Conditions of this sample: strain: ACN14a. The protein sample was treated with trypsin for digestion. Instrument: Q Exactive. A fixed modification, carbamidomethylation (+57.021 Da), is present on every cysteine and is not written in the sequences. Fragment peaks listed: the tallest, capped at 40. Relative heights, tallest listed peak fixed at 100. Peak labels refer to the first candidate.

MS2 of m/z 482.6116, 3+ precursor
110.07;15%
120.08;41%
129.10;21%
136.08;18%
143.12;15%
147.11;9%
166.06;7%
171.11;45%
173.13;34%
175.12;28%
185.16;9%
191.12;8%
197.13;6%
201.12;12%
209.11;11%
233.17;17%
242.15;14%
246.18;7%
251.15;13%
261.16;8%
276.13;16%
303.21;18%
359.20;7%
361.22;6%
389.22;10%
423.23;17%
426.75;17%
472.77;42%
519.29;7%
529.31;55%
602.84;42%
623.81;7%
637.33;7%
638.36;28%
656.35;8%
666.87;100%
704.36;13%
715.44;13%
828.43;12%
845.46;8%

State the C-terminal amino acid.
The residue is arginine (R).

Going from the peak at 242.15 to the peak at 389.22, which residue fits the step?
Gap of 147.07 observed, consistent with residue mass 147.07 for phenylalanine (F).

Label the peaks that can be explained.
120.08 (imm(F)), 143.12 (a2), 171.11 (b2), 173.13 (int VT-28), 175.12 (y1), 201.12 (int VT), 233.17 (int FL-28), 242.15 (b3), 261.16 (int FL), 276.13 (int GAF), 359.20 (y3), 361.22 (a4), 389.22 (b4), 423.23 (y8^2+), 472.77 (y9^2+), 529.31 (y10^2+), 602.84 (y11^2+), 638.36 (y12^2+), 656.35 (y6-17), 666.87 (y13^2+), 828.43 (y8-17), 845.46 (y8)

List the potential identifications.
IGAFLVTAGTRPSR (99%)

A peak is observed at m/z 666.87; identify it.
The peak at m/z 666.87 is the ion y13^2+, which here means the last 13 residues (GAFLVTAGTRPSR), charge 2+.

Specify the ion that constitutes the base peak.
m/z 666.87, ion y13^2+, the last 13 residues (GAFLVTAGTRPSR), charge 2+.

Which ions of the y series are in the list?
y1, y3, y8, y9, y10, y11, y12 and y13.

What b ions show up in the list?
b2, b3 and b4.